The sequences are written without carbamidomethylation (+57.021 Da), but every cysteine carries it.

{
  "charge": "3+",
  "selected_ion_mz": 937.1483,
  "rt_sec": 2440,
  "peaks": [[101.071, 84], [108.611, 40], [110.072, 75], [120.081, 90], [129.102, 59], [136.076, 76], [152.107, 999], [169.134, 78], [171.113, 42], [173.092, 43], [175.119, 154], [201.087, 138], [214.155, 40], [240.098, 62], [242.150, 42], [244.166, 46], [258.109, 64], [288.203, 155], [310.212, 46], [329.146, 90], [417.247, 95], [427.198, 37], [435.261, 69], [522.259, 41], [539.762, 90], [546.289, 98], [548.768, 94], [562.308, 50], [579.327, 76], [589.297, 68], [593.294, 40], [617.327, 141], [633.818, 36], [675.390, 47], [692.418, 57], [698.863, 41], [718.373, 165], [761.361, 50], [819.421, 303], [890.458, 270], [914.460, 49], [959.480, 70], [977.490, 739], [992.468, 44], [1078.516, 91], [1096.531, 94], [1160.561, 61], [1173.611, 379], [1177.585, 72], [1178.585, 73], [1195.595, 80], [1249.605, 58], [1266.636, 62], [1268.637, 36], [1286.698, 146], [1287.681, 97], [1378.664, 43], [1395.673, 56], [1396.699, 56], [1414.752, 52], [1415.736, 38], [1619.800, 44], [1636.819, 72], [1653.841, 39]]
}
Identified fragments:
175.119	y1 +R
288.203	y2 +L
417.247	y3 +E
546.289	y4 +E
617.327	y5 +A
718.373	y6 +T
819.421	y7 +T
890.458	y8 +A
977.490	y9 +S
1173.611	y10 +K[Crotonyl]
1286.698	y11 +L
1414.752	y12 +Q
242.150	b2 +QL
579.327	b5 +THV
1096.531	b10
548.768	b10++
1195.595	b11 +V
1266.636	b12 +A
633.818	b12++
1395.673	b13 +E
1636.819	b15 +QL
959.480	y9-H2O
675.390	b6-NH3
992.468	b9-NH3
1078.516	b10-H2O
539.762	b10-H2O++
1177.585	b11-H2O
589.297	b11-H2O++
1249.605	b12-NH3
1619.800	b15-NH3
101.071	a1
214.155	a2
171.113	internal VA
173.092	internal AT
201.087	internal AE
240.098	internal EQ-H2O
258.109	internal EQ
310.212	internal LK[Crotonyl]
329.146	internal AEQ
110.072	imm H
1178.585	b11-H2O isotope
Putative peptide: QLTHVLSDDSVAEQLK[Crotonyl]SATTAEELR (0.99)
Modified residues: crotonylation on K16
Chemical formula: C119H197N33O45
Mass error: +3.2 ppm
Explained intensity: 68%
Species: Escherichia coli
Measured neutral mass: 2808.423 Da
Residues whose order the peaks leave open: Q1-L2, T3-V5, L6-S10

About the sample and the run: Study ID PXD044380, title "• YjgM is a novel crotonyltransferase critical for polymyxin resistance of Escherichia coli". The biological material was derived from Escherichia coli. Experimental condition: material: whole-cell protein; genotype: wild type; extract: crotonyl-lysine peptide enrichment. The protease used was trypsin. Measured on Q Exactive (HCD).